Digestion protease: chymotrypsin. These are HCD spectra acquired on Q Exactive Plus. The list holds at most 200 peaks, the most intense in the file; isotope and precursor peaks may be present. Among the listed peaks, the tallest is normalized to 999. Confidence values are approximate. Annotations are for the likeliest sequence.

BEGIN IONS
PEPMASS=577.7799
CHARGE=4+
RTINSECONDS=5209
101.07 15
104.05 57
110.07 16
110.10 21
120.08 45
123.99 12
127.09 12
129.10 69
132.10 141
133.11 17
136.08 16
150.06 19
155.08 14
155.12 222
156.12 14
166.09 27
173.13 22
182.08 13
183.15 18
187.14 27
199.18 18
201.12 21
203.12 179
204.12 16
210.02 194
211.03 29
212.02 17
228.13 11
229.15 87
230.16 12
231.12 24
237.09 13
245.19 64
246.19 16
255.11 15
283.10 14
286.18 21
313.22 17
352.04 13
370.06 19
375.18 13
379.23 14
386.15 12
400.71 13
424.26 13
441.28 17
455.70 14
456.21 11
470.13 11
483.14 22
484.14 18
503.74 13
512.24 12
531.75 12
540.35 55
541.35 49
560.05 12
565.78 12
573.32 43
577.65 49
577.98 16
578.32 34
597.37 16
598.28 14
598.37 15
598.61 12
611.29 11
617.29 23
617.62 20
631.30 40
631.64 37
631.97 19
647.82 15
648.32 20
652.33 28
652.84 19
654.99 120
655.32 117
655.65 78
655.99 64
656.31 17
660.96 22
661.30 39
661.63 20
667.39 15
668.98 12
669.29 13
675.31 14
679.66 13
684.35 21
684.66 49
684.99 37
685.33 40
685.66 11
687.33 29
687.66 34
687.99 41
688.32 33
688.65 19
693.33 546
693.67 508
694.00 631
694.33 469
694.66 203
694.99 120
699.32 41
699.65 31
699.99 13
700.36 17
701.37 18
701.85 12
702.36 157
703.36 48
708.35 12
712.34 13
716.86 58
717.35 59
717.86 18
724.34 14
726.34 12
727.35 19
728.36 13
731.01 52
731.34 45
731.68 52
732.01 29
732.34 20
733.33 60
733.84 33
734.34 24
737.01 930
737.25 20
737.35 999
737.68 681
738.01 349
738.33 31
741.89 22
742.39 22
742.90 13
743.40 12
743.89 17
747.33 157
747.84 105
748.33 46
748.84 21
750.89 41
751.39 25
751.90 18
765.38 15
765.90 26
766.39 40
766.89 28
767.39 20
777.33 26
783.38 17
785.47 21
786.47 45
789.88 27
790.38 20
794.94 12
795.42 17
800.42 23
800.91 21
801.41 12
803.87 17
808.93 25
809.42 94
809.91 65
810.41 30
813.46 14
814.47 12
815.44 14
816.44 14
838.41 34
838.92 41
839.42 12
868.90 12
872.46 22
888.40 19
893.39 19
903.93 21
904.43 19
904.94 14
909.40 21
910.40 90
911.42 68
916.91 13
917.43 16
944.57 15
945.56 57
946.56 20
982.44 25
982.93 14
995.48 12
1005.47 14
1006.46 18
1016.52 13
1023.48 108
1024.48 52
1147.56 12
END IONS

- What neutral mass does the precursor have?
  First m/z − 1.00728, then × 4: 2307.090 Da.

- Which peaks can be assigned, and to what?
  y20³⁺ isotope = 737.35, y20³⁺ = 737.01, y20³⁺ 2nd isotope = 737.68, y19³⁺ = 693.33, y19³⁺ isotope = 693.67, y20³⁺ 3rd isotope = 738.01, a2 = 203.12, b14²⁺ = 747.33, y6 = 702.36, y1 = 132.10, y18³⁺ = 654.99, y18³⁺ isotope = 655.32, b14²⁺ isotope = 747.84, y2 = 229.15, y18³⁺ 2nd isotope = 655.65, y18³⁺ 3rd isotope = 655.99, y13²⁺ = 716.86, imm(M) = 104.05, y6 isotope = 703.36, b14²⁺ 2nd isotope = 748.33, y5 = 573.32, y16²⁺ isotope = 838.92, b17³⁺ = 631.30, y14²⁺ = 766.39, b17³⁺ isotope = 631.64, y16²⁺ = 838.41, b14-H2O²⁺ = 738.33, y14²⁺ isotope = 766.89, y12²⁺ = 652.33, b7 = 777.33, b2 = 231.12, y8 = 872.46, y6-H2O = 684.35, y17²⁺ = 903.93, y3 = 286.18, y14²⁺ 2nd isotope = 767.39, y17²⁺ isotope = 904.43, b17³⁺ 2nd isotope = 631.97, y1 isotope = 133.11, b15²⁺ = 803.87, a2 isotope = 204.12, y7 isotope = 816.44, y7 = 815.44, internal GP = 155.08, b12²⁺ = 675.31, y17²⁺ 2nd isotope = 904.94, y10 = 1016.52, y11 = 1147.56, y16²⁺ 2nd isotope = 839.42, y2 isotope = 230.16, internal GP-CO = 127.09, b20³⁺ = 726.34

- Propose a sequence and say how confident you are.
  VMDRMGSVERMGSGIERMGPL
Confidence: 0.99
Runners-up: none

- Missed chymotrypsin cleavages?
  None.

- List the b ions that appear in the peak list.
  b2, b7, b12, b14, b15, b17 and b20.

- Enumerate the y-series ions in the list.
  y1, y2, y3, y5, y6, y7, y8, y10, y11, y12, y13, y14, y16, y17, y18, y19 and y20.